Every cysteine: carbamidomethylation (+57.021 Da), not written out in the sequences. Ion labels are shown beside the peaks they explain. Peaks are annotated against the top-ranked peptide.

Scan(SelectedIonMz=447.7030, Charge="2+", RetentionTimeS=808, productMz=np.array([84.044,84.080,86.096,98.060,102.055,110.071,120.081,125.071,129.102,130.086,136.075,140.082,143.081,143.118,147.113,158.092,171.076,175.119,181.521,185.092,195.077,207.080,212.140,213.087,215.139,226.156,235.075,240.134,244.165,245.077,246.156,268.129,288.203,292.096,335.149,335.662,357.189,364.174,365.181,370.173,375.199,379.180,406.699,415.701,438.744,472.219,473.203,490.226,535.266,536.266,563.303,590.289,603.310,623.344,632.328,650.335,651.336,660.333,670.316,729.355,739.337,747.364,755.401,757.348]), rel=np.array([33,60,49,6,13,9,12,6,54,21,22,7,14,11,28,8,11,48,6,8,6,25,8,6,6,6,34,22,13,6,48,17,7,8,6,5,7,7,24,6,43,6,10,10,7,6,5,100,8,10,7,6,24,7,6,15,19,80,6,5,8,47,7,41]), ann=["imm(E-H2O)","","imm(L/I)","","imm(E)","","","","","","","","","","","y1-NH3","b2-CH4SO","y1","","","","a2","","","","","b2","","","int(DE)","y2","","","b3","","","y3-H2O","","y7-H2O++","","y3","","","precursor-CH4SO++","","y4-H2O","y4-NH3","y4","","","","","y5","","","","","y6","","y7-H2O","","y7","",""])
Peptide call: M(ox)SGLDEAR (confidence 0.99)
Calculated mass: 893.3913 Da
Share of listed intensity explained: 54%
Protein: Methionine aminopeptidase (KIW84_022871, A0A9D5B5R8)
Location: 59-66
Measured neutral mass: 893.391 Da
Residues whose order the peaks leave open: none

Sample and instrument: Species of origin: Lathyrus oleraceus. Sample details: material: chloroplast membrane fraction; extract: sucrose gradient membrane fraction, in-gel tryptic digest. Protein cleavage by trypsin. MS used: Orbitrap Eclipse.